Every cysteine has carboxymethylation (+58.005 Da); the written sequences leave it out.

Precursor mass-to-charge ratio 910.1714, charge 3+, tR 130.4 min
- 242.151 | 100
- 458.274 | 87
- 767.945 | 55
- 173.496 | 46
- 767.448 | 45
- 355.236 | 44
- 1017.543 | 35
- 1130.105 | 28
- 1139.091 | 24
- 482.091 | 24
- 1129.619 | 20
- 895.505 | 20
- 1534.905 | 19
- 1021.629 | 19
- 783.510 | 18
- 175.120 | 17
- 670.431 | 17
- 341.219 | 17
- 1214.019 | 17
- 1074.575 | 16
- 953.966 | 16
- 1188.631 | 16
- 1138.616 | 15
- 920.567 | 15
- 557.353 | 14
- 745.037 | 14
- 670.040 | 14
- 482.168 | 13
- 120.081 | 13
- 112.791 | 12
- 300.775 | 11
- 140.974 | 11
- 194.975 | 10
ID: LQLVQLDEAGQPSSGALTHILVPVSR
ID confidence: 0.90
Other possibilities: none
PTMs: none; Precursor error: +0.2 ppm; Intensity explained: 62%; Bonds covered: 12 of 25; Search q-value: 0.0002; From protein: Nephrocystin-4 (NPHP4, O75161); Position in protein: 683-708; Taxon: Homo sapiens; Measured neutral mass: 2727.492 Da
Ions assigned:
  175.120 y1
  242.151 b2
  341.219 int QLV
  355.236 b3
  458.274 y4
  557.353 y5
  670.431 y6
  767.448 y15^2+
  767.945 y15^2+ isotope
  783.510 y7
  895.505 y18^2+
  920.567 y8
  1017.543 y20^2+
  1021.629 y9
  1129.619 y22-NH3^2+

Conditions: The biological source of the sample is Homo sapiens. Recorded for this sample: material: immortalized podocytes, streptavidin pulldown; treatment: BioID bait Rac1; genotype: wild type. The digestion used trypsin. The instrument in this experiment was Orbitrap Fusion.